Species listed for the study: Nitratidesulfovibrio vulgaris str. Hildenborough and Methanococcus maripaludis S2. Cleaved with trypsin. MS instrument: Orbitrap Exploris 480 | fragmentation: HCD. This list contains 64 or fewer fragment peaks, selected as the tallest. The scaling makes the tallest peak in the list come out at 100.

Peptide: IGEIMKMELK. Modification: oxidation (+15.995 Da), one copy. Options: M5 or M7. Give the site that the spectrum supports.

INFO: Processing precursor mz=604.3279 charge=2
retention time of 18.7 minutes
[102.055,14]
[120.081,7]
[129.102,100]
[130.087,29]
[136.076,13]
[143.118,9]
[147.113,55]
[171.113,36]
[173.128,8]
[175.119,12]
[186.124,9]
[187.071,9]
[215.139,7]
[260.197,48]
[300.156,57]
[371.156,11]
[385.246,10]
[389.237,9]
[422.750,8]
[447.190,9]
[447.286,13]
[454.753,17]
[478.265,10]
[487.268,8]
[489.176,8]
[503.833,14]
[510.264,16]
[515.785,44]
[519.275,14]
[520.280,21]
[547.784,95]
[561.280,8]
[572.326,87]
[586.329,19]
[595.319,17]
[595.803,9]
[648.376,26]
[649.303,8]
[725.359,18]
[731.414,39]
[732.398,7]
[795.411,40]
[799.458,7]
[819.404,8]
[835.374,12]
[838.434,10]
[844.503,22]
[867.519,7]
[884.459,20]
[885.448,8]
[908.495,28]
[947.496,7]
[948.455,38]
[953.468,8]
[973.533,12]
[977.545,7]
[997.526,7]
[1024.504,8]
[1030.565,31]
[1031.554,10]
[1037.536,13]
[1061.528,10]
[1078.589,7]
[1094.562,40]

Ion(s) y4 at 520.280 and y5 at 648.376: match for M5, no match for M7. The modification is assigned to M5: IGEIM(+15.99)KMELK.

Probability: 0.99
Matched peaks: y1-H2O at 129.102; y9++ at 547.784; p-CH4SO++ at 572.326; b3 at 300.156; y1 at 147.113; y2 at 260.197; y9-CH4SO++ at 515.785; y6 at 795.411; y9 at 1094.562; y6-CH4SO at 731.414; b8 at 948.455; b2 at 171.113; y9-CH4SO at 1030.565; y1-NH3 at 130.087; y7 at 908.495; y5 at 648.376; y7-CH4SO at 844.503; y4 at 520.280; b8-CH4SO at 884.459; y7++ at 454.753; p-H2O++ at 595.319; y8-H2O++ at 510.264; y8++ at 519.275; Imm-E at 102.055; y8 at 1037.536; int. GEIM(+15.99) at 447.190; y3 at 389.237; int. GE at 187.071; a2 at 143.118; b7 at 819.404; y7-CH4SO++ at 422.750